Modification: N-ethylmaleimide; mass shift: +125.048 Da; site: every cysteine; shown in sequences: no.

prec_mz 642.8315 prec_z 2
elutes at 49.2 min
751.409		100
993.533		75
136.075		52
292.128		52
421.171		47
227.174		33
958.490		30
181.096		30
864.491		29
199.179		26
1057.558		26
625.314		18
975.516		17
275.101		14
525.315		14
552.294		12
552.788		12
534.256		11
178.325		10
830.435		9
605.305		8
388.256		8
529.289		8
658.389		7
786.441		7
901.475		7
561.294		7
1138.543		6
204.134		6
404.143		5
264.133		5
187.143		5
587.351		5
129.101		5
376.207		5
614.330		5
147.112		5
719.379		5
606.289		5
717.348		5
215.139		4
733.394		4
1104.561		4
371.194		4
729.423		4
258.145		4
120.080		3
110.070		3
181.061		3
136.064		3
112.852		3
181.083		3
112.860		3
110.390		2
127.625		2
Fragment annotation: 147.112 (y1 +K), 388.256 (y3 +LQ), 525.315 (y4 +H), 751.409 (y6 +PE), 376.207 (y6^2), 864.491 (y7 +L), 993.533 (y8 +E), 561.294 (y9^2 +Q), 292.128 (b2 +YQ), 421.171 (b3 +E), 534.256 (b4 +L), 1138.543 (b9), 129.101 (y1-18), 258.145 (y2-17), 733.394 (y6-18), 975.516 (y8-18), 1104.561 (y9-17), 552.294 (y9-18^2), 552.788 (y9-17^2), 275.101 (b2-17), 404.143 (b3-17), 264.133 (a2), 371.194 (QEL internal), 605.305 (PEHLQ internal), 110.070 (Imm-H), 136.075 (Imm-Y)
Proposed sequence: YQELPEHLQK
Confidence in the match: 99%
Monoisotopic mass: 1283.6510 Da | Precursor error: -2.0 ppm | Explained intensity: 65% | Stretches of unproven order: P5-E6, L8-Q9

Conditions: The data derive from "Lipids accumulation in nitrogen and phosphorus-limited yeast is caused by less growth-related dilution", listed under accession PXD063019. Organisms in this study: Yarrowia lipolytica and Rhodotorula toruloides. Protein cleavage by trypsin. Which fragmentation method? HCD.